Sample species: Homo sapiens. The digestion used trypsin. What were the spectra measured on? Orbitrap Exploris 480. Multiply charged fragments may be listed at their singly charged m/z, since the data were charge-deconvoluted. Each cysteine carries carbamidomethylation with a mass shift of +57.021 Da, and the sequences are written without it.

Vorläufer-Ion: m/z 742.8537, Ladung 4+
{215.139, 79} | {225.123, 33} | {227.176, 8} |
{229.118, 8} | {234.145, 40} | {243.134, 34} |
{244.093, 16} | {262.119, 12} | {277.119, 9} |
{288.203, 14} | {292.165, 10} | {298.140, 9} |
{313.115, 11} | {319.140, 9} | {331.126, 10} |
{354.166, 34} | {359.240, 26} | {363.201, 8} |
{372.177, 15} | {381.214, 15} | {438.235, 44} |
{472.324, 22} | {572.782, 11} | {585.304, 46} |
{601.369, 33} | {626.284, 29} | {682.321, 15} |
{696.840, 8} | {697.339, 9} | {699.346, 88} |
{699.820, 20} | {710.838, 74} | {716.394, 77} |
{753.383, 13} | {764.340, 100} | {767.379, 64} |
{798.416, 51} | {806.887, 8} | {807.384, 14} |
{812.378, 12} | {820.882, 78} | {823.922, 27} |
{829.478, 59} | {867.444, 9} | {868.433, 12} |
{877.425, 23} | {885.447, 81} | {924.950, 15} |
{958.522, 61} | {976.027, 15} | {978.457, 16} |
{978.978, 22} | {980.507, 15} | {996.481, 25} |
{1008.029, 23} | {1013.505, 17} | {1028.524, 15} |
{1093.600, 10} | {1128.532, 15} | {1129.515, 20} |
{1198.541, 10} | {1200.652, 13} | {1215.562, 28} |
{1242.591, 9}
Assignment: KYCM(ox)GDRPVQFEILSDQSVNFGFSK
Probability: 0.99
Modifications: oxidation on M4
Chemical formula: C131H198N34O41S2
Backbone bonds with an ion: 15 of 24
Measured neutral mass: 2967.386 Da
Order taken from the database: K1-Y2, C3-Q10, S24-K25
Peak annotations: EI-CO internal at 215.139, EI-H2O internal at 225.123, IL internal at 227.176, y2 at 234.145, EI internal at 243.134, DQ internal at 244.093, NF internal at 262.119, FE internal at 277.119, b2 at 292.165, SDQ-H2O internal at 313.115, NFG internal at 319.140, SDQ internal at 331.126, y3-H2O at 363.201, y3 at 381.214, y4 at 438.235, y5 at 585.304, b10++ at 626.284, y6-NH3 at 682.321, y6 at 699.346, b11++ at 699.820, b12++ at 764.340, y7 at 798.416, b13++ at 820.882, y8-H2O at 867.444, b14++ at 877.425, y8 at 885.447, b16++ at 978.457, y9-NH3 at 996.481, y9 at 1013.505, y10 at 1128.532, y11-NH3 at 1198.541, y11 at 1215.562